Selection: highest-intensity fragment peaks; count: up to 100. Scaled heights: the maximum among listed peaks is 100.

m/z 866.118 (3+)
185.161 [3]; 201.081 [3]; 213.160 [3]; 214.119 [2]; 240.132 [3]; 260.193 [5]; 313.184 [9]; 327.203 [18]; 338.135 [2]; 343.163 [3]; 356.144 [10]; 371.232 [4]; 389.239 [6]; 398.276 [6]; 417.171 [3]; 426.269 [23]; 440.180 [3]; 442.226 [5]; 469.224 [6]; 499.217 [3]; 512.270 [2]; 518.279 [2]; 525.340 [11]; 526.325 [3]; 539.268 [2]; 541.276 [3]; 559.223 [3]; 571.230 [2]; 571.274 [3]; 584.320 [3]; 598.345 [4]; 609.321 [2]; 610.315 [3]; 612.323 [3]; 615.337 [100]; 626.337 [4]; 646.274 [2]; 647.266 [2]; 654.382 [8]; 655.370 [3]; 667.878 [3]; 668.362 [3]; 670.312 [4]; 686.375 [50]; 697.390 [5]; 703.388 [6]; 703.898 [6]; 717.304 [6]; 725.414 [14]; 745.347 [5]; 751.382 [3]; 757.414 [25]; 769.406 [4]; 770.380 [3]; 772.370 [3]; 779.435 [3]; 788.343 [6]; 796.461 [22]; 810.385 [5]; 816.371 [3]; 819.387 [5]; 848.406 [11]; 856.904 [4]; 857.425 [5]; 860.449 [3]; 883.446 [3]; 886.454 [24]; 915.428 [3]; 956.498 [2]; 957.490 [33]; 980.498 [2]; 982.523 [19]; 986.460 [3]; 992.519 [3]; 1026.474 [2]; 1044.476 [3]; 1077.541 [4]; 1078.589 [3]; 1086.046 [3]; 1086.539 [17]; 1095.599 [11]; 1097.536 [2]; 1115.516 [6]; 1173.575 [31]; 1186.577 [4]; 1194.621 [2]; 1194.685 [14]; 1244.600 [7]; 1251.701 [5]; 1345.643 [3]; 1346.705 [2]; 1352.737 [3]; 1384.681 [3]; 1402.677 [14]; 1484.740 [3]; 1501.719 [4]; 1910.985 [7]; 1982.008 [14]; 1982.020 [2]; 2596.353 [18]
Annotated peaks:
* 185.161 = a2
* 213.160 = b2
* 214.119 = VN internal
* 260.193 = y2
* 327.203 = b3
* 338.135 = PEE-H2O internal
* 343.163 = EAAA internal
* 356.144 = PEE internal
* 371.232 = y3-H2O
* 389.239 = y3
* 398.276 = a4
* 426.269 = b4
* 518.279 = y4
* 525.340 = b5
* 615.337 = y5
* 654.382 = b6
* 668.362 = y6-H2O
* 686.375 = y6
* 725.414 = b7
* 751.382 = y15^2
* 757.414 = y7
* 779.435 = b8-NH3
* 796.461 = b8
* 856.904 = y17-NH3^2
* 860.449 = precursor-NH3^3
* 886.454 = y8
* 957.490 = y9
* 982.523 = b10
* 1077.541 = y22-NH3^2
* 1078.589 = b11-NH3
* 1086.046 = y22^2
* 1086.539 = y10
* 1095.599 = b11
* 1173.575 = y11
* 1194.685 = b12
* 1244.600 = y12
* 1251.701 = b13
* 1345.643 = y13
* 1352.737 = b14
* 1384.681 = y14-H2O
* 1402.677 = y14
* 1484.740 = y15-NH3
* 1501.719 = y15
* 1910.985 = b20
* 1982.008 = b21
* 2596.353 = precursor
Peptide: IVNVVEAAADIVGTASEAEAAPEELK (near certain, 99%)
Modified residues: none | Chemical formula: C112H186N28O42 | Calculated mass: 2595.3279 Da | Share of listed intensity explained: 75% | Bonds covered: 22 of 25 | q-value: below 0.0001

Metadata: Sample details: organism: Physcomitrella patens. Proteolysis was carried out with trypsin. Instrument | TripleTOF 5600.